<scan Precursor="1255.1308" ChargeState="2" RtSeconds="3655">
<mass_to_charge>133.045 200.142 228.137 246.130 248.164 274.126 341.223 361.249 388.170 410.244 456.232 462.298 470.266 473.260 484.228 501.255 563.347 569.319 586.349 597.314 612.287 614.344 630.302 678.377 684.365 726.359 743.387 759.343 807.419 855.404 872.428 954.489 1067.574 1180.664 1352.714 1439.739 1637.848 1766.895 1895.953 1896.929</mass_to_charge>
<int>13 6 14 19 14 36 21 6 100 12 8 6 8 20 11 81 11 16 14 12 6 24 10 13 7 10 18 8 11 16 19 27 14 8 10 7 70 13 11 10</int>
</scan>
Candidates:
1. C[+57.0215]LNLLEEPTSGDIIFEDTTITK (high)
Elemental formula: C109H177N25O40S | Precursor error: +6.6 ppm | Share of listed intensity explained: 88% | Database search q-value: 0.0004
Assigned peaks: y2 at 248.16, y3 at 361.25, y4 at 462.30, y5 at 563.35, y6 at 678.38, y7 at 807.42, y8 at 954.49, y9 at 1067.57, y10 at 1180.66, y12 at 1352.71, y13 at 1439.74, y15 at 1637.85, y16 at 1766.90, b2 at 274.13, b3 at 388.17, b4 at 501.26, b5 at 614.34, b6 at 743.39, b7 at 872.43, b4-NH3 at 484.23, b5-NH3 at 597.31, b6-NH3 at 726.36, b7-NH3 at 855.40, a1 at 133.05, a2 at 246.13, a4 at 473.26, a5 at 586.35, internal LN-CO at 200.14, internal LN at 228.14, internal LNL at 341.22, internal NLLE at 470.27

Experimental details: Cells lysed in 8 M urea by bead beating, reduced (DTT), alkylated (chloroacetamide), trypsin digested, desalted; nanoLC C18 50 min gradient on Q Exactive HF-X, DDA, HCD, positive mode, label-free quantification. Proteolysis was carried out with trypsin. Fragment spectra were generated by HCD and measured on Q Exactive HF-X.